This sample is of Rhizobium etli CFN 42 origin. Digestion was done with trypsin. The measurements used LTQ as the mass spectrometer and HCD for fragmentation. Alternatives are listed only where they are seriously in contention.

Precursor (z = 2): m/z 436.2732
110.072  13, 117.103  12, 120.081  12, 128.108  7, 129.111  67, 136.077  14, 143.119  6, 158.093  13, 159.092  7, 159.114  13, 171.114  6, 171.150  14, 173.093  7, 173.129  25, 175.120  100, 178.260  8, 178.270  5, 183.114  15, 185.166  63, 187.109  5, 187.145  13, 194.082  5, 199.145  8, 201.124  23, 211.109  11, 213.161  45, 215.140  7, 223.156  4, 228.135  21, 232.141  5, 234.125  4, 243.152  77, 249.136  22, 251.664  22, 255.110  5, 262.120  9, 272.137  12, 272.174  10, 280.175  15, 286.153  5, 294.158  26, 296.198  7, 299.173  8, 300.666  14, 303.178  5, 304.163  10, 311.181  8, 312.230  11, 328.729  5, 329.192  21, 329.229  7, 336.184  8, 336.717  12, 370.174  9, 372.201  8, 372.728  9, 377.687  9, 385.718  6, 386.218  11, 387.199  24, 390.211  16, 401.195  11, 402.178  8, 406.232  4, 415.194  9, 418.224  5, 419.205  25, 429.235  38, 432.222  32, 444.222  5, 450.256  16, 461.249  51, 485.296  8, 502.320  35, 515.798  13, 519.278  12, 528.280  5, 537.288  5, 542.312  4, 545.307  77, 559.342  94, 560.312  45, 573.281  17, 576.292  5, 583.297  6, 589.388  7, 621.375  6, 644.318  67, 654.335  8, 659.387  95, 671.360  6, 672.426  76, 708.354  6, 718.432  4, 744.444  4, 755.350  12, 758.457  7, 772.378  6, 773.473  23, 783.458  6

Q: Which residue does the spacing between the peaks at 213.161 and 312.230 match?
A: The difference is 99.069, which corresponds to valine (V), residue mass 99.068.

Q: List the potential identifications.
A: LVVVASGAR
Confidence: 99%

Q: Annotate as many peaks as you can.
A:
* 158.093 = y1-NH3
* 175.120 = y1
* 185.166 = a2
* 213.161 = b2
* 286.153 = y3-NH3
* 303.178 = y3
* 312.230 = b3
* 372.201 = y4-H2O
* 390.211 = y4
* 444.222 = y5-NH3
* 461.249 = y5
* 542.312 = y6-H2O
* 659.387 = y7
* 758.457 = y8

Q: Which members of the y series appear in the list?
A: y1, y3, y4, y5, y7 and y8.